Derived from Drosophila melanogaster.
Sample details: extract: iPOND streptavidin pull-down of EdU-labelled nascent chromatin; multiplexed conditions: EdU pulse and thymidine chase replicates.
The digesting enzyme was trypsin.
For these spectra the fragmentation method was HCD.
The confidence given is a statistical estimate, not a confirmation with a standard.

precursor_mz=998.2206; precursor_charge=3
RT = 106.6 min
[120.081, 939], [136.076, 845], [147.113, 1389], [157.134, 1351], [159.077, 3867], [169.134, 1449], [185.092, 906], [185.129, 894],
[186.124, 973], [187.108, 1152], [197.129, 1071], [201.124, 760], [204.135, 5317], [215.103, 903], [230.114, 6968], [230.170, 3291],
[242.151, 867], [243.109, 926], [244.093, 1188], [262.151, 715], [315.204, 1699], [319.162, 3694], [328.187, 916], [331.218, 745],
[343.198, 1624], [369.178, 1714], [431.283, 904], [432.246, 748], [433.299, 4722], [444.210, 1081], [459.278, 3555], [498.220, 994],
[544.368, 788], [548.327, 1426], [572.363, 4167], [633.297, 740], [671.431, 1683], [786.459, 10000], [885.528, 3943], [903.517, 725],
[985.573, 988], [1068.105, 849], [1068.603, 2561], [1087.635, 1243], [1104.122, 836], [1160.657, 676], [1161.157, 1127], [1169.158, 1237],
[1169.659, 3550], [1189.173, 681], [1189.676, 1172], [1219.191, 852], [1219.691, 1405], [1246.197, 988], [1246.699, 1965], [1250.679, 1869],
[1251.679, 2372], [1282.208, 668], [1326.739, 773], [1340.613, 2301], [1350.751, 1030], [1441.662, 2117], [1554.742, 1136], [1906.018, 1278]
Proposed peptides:
* TGAIVDVPVGDELLGRVVDALGNAIDGK(+229.16): 90%
Chemical formula: C128[13C]4H223N34[15N]O43
Precursor mass error: -1.5 ppm
Backbone bonds with an ion: 8 of 27
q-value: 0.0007
Neutral mass: 2991.640 Da
Order taken from the database: T1-G2, V5-V7, P8-D19, A20-L21, G22-I25, G27-K28
Fragment matches:
m/z 230.11: b(3)
m/z 433.30: y(2)
m/z 159.08: b(2)
m/z 230.17: tag ion
m/z 369.18: int. PVGD
m/z 315.20: a(4)
m/z 343.20: b(4)
m/z 548.33: y(3)
m/z 1087.64: y(9)
m/z 1169.16: y(21) 2+
m/z 498.22: int. PVGDE
m/z 243.11: int. GNA
m/z 328.19: int. IVD
m/z 242.15: int. GAI
m/z 903.52: y(7)